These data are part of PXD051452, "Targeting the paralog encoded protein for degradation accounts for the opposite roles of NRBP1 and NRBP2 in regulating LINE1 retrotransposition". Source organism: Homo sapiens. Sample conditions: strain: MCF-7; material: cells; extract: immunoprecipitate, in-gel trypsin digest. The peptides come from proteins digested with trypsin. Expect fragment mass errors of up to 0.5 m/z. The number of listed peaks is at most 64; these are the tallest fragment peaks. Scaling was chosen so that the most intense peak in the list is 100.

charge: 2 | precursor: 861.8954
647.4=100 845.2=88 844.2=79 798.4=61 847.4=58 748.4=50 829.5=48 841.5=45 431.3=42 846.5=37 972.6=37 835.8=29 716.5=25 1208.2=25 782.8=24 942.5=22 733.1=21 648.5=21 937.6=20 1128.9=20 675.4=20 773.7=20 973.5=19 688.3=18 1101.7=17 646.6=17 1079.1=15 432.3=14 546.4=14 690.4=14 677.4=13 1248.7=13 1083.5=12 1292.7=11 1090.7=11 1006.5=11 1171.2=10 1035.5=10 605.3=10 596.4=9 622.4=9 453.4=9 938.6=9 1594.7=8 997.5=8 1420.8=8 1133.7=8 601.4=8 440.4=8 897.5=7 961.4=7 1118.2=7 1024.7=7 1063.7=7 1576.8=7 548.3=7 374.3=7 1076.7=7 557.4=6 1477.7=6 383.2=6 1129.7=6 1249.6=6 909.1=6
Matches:
  ASTNTM(+15.99)ELPDTN(+0.98)GAGVK - high
Precursor error: -0.9 ppm
Matched intensity: 38%
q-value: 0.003
From protein: Leucine zipper protein 1 (LUZP1, Q86V48)
Taxon: Homo sapiens
Order not shown by the fragments: A1-S2, T3-N4, L8-P9, G13-A14
Peak assignments: 431.3 y5 | 432.3 y5 13C | 546.4 y6 | 605.3 b6-NH3 | 622.4 b6 | 647.4 y7 | 648.5 y7 13C | 675.4 y13(2+) | 782.8 y15(2+) | 846.5 b8-H2O | 847.4 b8-NH3 | 961.4 b9 | 972.6 y10 | 973.5 y10 13C | 1076.7 b10 | 1083.5 y11-H2O | 1101.7 y11 | 1248.7 y12 | 1249.6 y12 13C | 1292.7 b12 | 1420.8 b14 | 1477.7 b15 | 1576.8 b16